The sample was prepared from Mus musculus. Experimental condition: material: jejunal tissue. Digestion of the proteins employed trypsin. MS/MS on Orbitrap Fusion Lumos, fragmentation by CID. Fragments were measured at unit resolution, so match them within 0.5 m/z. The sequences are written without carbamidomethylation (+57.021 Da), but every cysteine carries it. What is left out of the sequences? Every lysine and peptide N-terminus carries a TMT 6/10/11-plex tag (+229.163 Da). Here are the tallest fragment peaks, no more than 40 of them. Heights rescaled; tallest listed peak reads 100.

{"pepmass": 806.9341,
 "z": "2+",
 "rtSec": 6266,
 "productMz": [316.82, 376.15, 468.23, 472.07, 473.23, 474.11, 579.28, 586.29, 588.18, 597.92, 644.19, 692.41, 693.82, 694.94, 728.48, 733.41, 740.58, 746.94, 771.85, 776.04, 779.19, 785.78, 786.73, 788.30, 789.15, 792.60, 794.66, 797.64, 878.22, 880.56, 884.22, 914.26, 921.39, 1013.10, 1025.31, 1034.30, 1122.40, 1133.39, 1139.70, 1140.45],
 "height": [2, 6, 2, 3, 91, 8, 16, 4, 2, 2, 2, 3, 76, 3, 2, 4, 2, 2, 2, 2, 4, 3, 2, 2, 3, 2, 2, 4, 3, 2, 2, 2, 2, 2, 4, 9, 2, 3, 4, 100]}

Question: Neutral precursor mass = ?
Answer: 1611.854 Da [(m/z − 1.00728) × 2].

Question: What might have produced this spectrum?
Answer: SFDIDAFDPK (confidence 99%)

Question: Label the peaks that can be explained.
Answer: 1140.45 b8 | 473.23 y2 | 579.28 b3 | 1034.30 y7 | 474.11 y2 13C | 376.15 y1 | 1025.31 b7 | 878.22 b6 | 692.41 b4 | 588.18 y3 | 788.30 y5-H2O | 1122.40 b8-H2O

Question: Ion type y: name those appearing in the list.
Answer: y1, y2, y3 and y7.

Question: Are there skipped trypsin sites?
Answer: Zero.

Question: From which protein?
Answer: Arginase-2, mitochondrial (Arg2, O08691), residues 249 to 258.

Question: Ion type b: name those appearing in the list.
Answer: b3, b4, b6, b7 and b8.